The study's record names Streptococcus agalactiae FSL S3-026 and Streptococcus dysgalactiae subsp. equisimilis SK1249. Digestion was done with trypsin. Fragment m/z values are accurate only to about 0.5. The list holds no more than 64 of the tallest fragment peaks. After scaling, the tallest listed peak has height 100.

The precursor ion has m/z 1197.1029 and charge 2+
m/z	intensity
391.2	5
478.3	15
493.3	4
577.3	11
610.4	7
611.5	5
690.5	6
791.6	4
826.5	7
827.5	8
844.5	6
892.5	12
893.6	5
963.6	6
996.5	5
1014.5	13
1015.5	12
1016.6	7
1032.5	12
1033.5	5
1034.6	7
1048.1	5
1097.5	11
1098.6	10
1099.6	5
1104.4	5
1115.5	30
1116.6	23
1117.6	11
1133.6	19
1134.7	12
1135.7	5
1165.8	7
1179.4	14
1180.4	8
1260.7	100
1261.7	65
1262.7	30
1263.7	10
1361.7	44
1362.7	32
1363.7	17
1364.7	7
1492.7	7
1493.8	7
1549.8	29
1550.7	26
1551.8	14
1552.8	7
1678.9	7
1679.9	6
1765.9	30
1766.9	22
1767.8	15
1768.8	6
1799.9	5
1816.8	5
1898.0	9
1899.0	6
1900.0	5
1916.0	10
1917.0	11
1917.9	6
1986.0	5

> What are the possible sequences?
VSLNTISEGMTPEAATTIVSPM(+15.99)K
Probability: 98%
Competing matches: n/a

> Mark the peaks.
y12 = 1260.7 | y12 iso1 = 1261.7 | y13 = 1361.7 | y13 iso1 = 1362.7 | b11-H2O = 1115.5 | y17 = 1765.9 | y15 = 1549.8 | y15 iso1 = 1550.7 | b11-H2O iso1 = 1116.6 | y17 iso1 = 1766.9 | b11 = 1133.6 | y4 = 478.3 | b10-H2O = 1014.5 | b11 iso1 = 1134.7 | y8 = 892.5 | b10 = 1032.5 | b19 iso1 = 1917.0 | y5 = 577.3 | b19 = 1916.0 | b19-H2O = 1898.0 | b8-NH3 = 827.5 | y16 = 1678.9 | b8-H2O = 826.5 | b6-H2O = 610.4 | y14 iso1 = 1493.8 | y10 = 1034.6 | y14 = 1492.7 | y6 = 690.5 | b8 = 844.5 | y9 = 963.6 | y16 iso1 = 1679.9 | b18-NH3 = 1799.9 | b18 = 1816.8 | y3 = 391.2 | b10 iso1 = 1033.5 | y8 iso1 = 893.6 | b20-NH3 = 1986.0 | y7 = 791.6